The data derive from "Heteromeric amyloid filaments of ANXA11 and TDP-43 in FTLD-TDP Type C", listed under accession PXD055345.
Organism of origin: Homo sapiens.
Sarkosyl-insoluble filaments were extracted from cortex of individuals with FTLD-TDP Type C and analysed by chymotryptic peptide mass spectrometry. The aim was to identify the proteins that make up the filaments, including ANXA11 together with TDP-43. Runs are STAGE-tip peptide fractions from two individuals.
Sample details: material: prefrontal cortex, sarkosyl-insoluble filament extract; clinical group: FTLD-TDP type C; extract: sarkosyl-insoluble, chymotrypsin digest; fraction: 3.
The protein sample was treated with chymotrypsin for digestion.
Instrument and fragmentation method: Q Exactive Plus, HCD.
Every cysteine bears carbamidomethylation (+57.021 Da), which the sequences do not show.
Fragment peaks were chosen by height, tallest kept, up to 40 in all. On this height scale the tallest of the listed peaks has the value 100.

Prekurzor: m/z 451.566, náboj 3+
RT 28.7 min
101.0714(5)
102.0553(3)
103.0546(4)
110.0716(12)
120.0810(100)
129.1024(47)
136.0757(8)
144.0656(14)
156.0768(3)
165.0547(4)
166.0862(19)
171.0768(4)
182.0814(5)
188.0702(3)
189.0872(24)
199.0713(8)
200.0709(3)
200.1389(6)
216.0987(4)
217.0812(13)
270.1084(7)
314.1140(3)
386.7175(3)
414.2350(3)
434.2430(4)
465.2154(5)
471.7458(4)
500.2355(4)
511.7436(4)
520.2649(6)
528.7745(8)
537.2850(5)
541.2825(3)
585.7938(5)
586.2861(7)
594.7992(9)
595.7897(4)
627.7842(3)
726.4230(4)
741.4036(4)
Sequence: DTAKSKLSQNNF [90%]
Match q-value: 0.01 | Protein's organism: Homo sapiens | Residues the ladder does not order: D1-T2, A3-N10
Identified fragments:
101.0714(5) (immonium Q)
102.0553(3) (unknown)
103.0546(4) (unknown)
110.0716(12) (unknown)
120.0810(100) (immonium F)
129.1024(47) (unknown)
136.0757(8) (unknown)
144.0656(14) (unknown)
156.0768(3) (unknown)
165.0547(4) (unknown)
166.0862(19) (y1)
171.0768(4) (unknown)
182.0814(5) (unknown)
188.0702(3) (unknown)
189.0872(24) (a2)
199.0713(8) (b2-H2O)
200.0709(3) (unknown)
200.1389(6) (internal AK)
216.0987(4) (internal SQ)
217.0812(13) (b2)
270.1084(7) (b3-H2O)
314.1140(3) (unknown)
386.7175(3) (unknown)
414.2350(3) (unknown)
434.2430(4) (unknown)
465.2154(5) (unknown)
471.7458(4) (b9-NH3++)
500.2355(4) (unknown)
511.7436(4) (unknown)
520.2649(6) (unknown)
528.7745(8) (b10-NH3++)
537.2850(5) (b10++)
541.2825(3) (unknown)
585.7938(5) (b11-NH3++)
586.2861(7) (unknown)
594.7992(9) (unknown)
595.7897(4) (unknown)
627.7842(3) (unknown)
726.4230(4) (b7-H2O)
741.4036(4) (unknown)